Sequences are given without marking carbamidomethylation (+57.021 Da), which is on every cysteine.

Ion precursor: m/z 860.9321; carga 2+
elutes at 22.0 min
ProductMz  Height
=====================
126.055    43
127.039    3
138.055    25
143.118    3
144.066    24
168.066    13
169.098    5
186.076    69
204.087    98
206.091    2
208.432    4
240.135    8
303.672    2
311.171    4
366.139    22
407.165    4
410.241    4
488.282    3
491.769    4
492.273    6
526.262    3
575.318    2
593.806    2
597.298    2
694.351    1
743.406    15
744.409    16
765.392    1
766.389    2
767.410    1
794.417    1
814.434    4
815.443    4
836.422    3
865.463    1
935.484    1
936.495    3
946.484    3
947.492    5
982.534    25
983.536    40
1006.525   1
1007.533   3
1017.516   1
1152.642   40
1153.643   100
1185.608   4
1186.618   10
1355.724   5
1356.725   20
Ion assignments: 488.282 [y6]; 575.318 [y7 +S]; 743.406 [y9 +PA]; 814.434 [y10 +A]; 982.534 [y12 +PA]; 491.769 [y12²⁺]; 410.241 [b5]; 935.484 [b12]; 1006.525 [b13 +A]; 143.118 [a2]; 138.055 [HexNAc fragment oxonium]; 144.066 [HexNAc fragment oxonium]; 168.066 [HexNAc-2H2O oxonium]; 186.076 [HexNAc-H2O oxonium]; 204.087 [HexNAc oxonium]; 366.139 [HexHexNAc oxonium]; 1152.642 [Y0]; 1355.724 [Y1]; 169.098 [PA internal]; 240.135 [PAA internal]; 311.171 [AAPA internal]; 815.443 [y10+i]
Peptide candidates:
1. AVPAAPAS(+568.21)GAAAAK - fairly confident
Modifications: O-linked sugar of composition HexNAc2Hex1 on S8 | Calculated mass: 1719.8414 Da | Matched intensity: 57% | Cleavages seen: 7 of 13 | Residues whose order the peaks leave open: A1-V2, P3-A4, P6-A7, G9-A12

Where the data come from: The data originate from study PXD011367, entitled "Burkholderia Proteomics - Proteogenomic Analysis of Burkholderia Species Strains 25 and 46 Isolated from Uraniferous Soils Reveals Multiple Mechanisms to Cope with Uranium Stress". Material from Burkholderia sp. H5.7(2011) was analysed. Recorded for this sample: strain: SRS-46; genome: SAMN08567954; material: cells; treatment: uranyl nitrate; dose: 1000 µM uranium; time: 1 day; medium: 4 M medium with 0.04% yeast extract. The digesting enzyme was trypsin. Which instrument? Q Exactive.